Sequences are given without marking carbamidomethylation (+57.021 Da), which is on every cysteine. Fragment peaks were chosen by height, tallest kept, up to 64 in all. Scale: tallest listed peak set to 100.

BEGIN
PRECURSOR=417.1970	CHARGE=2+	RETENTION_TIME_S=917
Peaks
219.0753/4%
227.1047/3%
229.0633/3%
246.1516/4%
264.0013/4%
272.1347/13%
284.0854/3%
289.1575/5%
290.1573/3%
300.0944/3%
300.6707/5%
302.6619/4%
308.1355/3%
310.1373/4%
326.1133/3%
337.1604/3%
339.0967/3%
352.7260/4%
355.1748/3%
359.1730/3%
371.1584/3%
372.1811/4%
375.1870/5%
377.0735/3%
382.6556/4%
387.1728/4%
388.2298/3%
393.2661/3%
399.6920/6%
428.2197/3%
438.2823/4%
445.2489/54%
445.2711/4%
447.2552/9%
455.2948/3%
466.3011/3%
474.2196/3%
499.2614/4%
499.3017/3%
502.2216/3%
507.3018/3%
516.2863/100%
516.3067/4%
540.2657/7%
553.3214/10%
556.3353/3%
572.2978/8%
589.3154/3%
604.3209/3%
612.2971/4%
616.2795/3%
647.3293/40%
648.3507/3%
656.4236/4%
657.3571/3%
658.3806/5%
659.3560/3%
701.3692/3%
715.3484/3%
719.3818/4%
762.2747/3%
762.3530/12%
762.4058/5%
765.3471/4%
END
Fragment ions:
* 272.1347 = y2-NH3
* 289.1575 = y2
* 359.1730 = int(MAGV)
* 388.2298 = y3
* 428.2197 = y4-NH3
* 445.2489 = y4
* 499.2614 = y5-NH3
* 516.2863 = y5
* 647.3293 = y6
* 762.3530 = y7
Putative peptide: ADMAGVNR 99%
Theoretical neutral mass: 832.3861 Da
Share of listed intensity explained: 53%
Cleavages seen: 6 of 7
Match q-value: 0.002
From protein: Octaprenyl diphosphate synthase (CCNA_02198, A0A0H3C986)
Neutral mass: 832.379 Da
Peptide ends: one end was not made by the enzyme

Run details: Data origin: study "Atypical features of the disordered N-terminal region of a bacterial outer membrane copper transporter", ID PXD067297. The origin of the sample is Caulobacter vibrioides NA1000. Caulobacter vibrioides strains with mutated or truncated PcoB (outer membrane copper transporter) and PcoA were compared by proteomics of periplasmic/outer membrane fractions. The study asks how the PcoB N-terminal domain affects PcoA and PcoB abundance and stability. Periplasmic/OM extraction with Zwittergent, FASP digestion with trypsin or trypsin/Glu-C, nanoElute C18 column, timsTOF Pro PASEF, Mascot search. Sample conditions: strain: NA1000; medium: PYE. The digesting enzyme was trypsin. Run on timsTOF Pro.